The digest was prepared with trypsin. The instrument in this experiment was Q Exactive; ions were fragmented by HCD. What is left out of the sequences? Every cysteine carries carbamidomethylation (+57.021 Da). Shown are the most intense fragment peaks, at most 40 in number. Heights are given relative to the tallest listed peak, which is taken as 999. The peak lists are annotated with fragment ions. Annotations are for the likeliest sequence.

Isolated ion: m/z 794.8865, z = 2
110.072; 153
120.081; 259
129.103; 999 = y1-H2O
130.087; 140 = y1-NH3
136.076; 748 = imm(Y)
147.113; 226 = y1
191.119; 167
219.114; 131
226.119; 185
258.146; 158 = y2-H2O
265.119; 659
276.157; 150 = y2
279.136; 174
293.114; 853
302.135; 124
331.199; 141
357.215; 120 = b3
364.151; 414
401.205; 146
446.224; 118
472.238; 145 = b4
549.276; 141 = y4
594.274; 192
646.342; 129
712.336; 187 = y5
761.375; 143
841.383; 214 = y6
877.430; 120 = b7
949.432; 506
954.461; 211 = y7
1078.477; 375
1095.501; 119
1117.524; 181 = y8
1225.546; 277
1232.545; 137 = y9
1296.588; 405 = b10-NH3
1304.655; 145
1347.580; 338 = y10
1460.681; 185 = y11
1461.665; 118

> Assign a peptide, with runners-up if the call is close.
KLDDYIEYCLEK
Confidence in the match: 99%
Competing matches: none close

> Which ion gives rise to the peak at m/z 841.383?
The peak at m/z 841.383 is assigned to y6, which represents the last 6 residues (EYCLEK), charge 1+.

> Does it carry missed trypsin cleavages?
1 altogether: after K1.

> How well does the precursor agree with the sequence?
The computed m/z is 794.8818; the error is therefore +5.9 ppm.

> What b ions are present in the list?
b3, b4 and b7.